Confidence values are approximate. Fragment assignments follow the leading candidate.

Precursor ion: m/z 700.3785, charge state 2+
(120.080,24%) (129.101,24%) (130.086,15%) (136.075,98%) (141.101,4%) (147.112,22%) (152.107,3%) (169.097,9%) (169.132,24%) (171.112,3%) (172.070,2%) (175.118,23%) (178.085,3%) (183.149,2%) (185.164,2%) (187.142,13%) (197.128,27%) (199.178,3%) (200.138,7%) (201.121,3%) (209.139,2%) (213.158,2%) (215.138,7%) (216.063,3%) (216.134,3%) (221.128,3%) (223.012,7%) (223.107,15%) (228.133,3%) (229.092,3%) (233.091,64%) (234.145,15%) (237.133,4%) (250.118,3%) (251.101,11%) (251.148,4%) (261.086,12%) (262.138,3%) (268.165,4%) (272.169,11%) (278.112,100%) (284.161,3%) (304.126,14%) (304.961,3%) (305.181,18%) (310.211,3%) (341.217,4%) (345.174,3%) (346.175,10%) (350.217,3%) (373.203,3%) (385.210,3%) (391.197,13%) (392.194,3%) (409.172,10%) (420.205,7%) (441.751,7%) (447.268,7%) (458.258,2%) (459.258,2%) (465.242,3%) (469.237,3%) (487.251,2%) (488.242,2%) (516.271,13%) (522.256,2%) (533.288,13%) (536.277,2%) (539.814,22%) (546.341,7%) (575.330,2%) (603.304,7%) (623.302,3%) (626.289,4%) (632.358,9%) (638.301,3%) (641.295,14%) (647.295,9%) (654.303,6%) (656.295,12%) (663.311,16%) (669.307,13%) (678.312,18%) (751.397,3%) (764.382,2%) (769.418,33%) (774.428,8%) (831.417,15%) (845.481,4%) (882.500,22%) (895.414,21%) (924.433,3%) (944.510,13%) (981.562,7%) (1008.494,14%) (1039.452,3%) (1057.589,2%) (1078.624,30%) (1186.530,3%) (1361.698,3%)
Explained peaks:
129.101 y1-H2O
130.086 y1-NH3
136.075 immonium Y
141.101 int(AP-CO)
147.112 y1
169.097 int(AP)
169.132 int(PV-CO)
185.164 int(VI-CO)
197.128 int(PV)
209.139 int(HV-CO)
213.158 int(VI)
216.134 y2-H2O
223.107 a2
233.091 b2-H2O
234.145 y2
237.133 int(HV)
251.101 b2
251.148 int(IH)
268.165 int(APV)
304.126 b3-H2O
305.181 y3
310.211 int(PVI)
350.217 int(VIH)
385.210 y7++
420.205 y4
441.751 y8++
447.268 int(PVIH)
465.242 int(HVLD)
516.271 y5-NH3
533.288 y5
539.814 y10++
546.341 int(PVIHV)
575.330 y11++
632.358 y6
751.397 y7-H2O
769.418 y7
882.500 y8
981.562 y9
1078.624 y10
Best match: YSAPVIHVLDASK
Assignment confidence: confident
PTMs: none
Elemental formula: C64H102N16O19
Monoisotopic mass: 1398.7507 Da
Explained intensity: 53%
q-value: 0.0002
Measured neutral mass: 1398.742 Da
Order taken from the database: Y1-S2
Another precursor seems to contribute: YNILGTNTIM(+15.99)DK (2+), giving y2 262.138, b2 278.112, b3 391.197, y3 409.172, y4 522.256, y5 623.302, y8 895.414, y9 1008.494

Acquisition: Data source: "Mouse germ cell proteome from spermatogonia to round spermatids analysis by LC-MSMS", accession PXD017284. The sample analysed here came from Mus musculus. Digest: trypsin. Instrument: Q Exactive HF (fragmentation by HCD).